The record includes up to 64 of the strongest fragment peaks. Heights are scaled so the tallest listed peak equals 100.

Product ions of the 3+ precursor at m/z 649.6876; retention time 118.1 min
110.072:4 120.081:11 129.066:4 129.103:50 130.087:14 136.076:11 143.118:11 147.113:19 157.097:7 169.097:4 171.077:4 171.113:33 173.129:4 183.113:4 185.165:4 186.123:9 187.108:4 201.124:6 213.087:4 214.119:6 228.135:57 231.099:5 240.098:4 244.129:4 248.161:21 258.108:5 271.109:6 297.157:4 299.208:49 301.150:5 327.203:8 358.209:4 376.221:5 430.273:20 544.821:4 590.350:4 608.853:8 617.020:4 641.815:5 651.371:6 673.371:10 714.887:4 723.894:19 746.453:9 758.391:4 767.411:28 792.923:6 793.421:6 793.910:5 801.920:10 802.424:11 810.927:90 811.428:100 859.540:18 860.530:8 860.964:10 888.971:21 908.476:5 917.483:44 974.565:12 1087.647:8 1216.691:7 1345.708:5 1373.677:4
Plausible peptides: {"LGGVSSTEELDIRTLQTK": "almost certain"}
Precursor mass error: +4.6 ppm
Matched intensity: 84%
Backbone bonds with an ion: 16 of 17
Protein match: E3 ubiquitin-protein ligase BRE1A (RNF20, Q5VTR2)
Stretches of unproven order: T14-L15
Peak identities:
110.072 4 unknown
120.081 11 unknown
129.066 4 unknown
129.103 50 y1-H2O
130.087 14 y1-NH3
136.076 11 unknown
143.118 11 a2
147.113 19 y1
157.097 7 int. GV
169.097 4 int. VS-H2O
171.077 4 unknown
171.113 33 b2
173.129 4 unknown
183.113 4 unknown
185.165 4 unknown
186.123 9 unknown
187.108 4 int. VS
201.124 6 unknown
213.087 4 int. TE-H2O
214.119 6 int. GGV
228.135 57 b3
231.099 5 int. TE
240.098 4 unknown
244.129 4 int. GVS
248.161 21 y2
258.108 5 unknown
271.109 6 unknown
297.157 4 unknown
299.208 49 a4
301.150 5 int. GGVS
327.203 8 b4
358.209 4 y3-H2O
376.221 5 y3
430.273 20 y7^2
544.821 4 unknown
590.350 4 y5
608.853 8 y10^2
617.020 4 unknown
641.815 5 unknown
651.371 6 unknown
673.371 10 y11^2
714.887 4 y12-H2O^2
723.894 19 y12^2
746.453 9 y6
758.391 4 unknown
767.411 28 y13^2
792.923 6 unknown
793.421 6 unknown
793.910 5 unknown
801.920 10 y14-H2O^2
802.424 11 y14-H2O^2 13C
810.927 90 y14^2
811.428 100 y14^2 13C
859.540 18 y7
860.530 8 unknown
860.964 10 unknown
888.971 21 y16^2
908.476 5 y17-H2O^2
917.483 44 y17^2
974.565 12 y8
1087.647 8 y9
1216.691 7 y10
1345.708 5 unknown
1373.677 4 unknown

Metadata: The sample comes from Homo sapiens. Recorded for this sample: method: Q Exactive, LC-MS/MS. For digestion, trypsin was used. Ions fragmented via HCD.